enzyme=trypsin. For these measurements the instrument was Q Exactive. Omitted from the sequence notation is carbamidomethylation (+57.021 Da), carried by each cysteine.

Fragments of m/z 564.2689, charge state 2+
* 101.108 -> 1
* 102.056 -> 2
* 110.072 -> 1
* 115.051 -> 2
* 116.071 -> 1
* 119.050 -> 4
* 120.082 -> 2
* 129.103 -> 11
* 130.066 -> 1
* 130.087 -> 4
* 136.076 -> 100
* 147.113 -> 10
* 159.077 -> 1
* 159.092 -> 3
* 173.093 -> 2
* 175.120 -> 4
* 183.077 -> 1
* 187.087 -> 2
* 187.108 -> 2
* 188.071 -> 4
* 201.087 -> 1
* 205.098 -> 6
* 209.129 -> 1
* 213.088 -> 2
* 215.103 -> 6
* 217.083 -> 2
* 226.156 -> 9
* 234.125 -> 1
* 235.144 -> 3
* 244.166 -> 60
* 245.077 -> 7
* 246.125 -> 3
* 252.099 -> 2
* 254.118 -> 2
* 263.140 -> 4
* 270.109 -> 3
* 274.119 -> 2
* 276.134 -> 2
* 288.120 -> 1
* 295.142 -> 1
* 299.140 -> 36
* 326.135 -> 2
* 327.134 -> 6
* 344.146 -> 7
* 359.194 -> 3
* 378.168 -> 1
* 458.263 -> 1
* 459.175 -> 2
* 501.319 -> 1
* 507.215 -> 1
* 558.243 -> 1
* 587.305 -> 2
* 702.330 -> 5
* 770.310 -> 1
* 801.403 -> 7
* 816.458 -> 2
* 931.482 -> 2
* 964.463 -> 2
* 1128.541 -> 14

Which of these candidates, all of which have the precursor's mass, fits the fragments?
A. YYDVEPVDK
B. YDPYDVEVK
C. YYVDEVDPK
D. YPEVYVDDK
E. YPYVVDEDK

C, i.e. YYVDEVDPK. The b and y ions that match come to 6 for A, 2 for B, 9 for C, 2 for D and 2 for E.

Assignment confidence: 0.99
Matched peaks:
mz,ion
101.108,imm K
102.056,imm E
129.103,y1-H2O
130.087,y1-NH3
136.076,imm Y
147.113,y1
187.108,internal-VD-CO
213.088,internal-DP
215.103,internal-VD
217.083,internal-DE-CO
226.156,y2-H2O
235.144,internal-YV-CO
244.166,y2
245.077,internal-DE
263.140,internal-YV
299.140,a2
326.135,internal-VDE-H2O
327.134,b2
344.146,internal-VDE
359.194,y3
378.168,internal-YVD
458.263,y4
459.175,internal-DEVD
587.305,y5
702.330,y6
801.403,y7
964.463,y8